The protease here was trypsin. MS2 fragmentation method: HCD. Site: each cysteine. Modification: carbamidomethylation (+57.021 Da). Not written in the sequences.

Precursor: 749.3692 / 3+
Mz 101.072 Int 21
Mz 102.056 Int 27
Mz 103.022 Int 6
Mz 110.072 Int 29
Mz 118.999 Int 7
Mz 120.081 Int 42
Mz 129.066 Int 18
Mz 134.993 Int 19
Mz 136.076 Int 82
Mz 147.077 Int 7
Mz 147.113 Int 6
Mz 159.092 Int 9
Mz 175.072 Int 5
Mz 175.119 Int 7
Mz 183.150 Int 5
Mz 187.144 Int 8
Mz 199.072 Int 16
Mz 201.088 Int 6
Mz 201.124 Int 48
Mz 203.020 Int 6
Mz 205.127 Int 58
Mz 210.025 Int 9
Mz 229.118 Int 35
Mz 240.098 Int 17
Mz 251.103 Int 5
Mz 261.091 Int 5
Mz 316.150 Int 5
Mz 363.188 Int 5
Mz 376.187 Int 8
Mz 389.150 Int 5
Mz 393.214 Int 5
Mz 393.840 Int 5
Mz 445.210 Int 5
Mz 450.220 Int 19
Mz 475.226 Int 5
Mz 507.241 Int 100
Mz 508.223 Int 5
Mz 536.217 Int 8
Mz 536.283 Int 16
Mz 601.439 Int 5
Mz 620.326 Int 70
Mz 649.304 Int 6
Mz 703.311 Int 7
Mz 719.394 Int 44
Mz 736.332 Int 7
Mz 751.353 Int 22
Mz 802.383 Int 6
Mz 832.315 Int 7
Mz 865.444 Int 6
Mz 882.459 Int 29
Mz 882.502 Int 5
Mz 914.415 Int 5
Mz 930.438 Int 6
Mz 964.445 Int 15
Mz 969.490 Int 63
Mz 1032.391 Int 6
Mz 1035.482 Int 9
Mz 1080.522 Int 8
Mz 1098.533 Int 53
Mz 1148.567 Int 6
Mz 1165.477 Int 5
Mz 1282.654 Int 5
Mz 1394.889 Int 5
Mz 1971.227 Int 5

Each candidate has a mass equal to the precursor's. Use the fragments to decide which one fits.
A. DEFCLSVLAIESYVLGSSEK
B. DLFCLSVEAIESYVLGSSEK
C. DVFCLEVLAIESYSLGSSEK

B, sequence DLFCLSVEAIESYVLGSSEK.

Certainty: very high
Annotated peaks:
* 507.241 = y5
* 136.076 = imm. Y
* 620.326 = y6
* 969.490 = y9
* 1098.533 = y10
* 201.124 = a2
* 719.394 = y7
* 120.081 = imm. F
* 229.118 = b2
* 882.459 = y8
* 102.056 = imm. E
* 450.220 = y4
* 964.445 = b8
* 1035.482 = b9
* 376.187 = b3
* 1080.522 = y10-H2O
* 536.217 = b4
* 736.332 = b6
* 147.077 = internal SS-CO
* 147.113 = y1
* 649.304 = b5
* 1148.567 = b10
* 201.088 = internal EA
* 316.150 = internal SVE
* 175.072 = internal SS
* 508.223 = a4
* 251.103 = internal SY
* 363.188 = y3
* 1282.654 = y12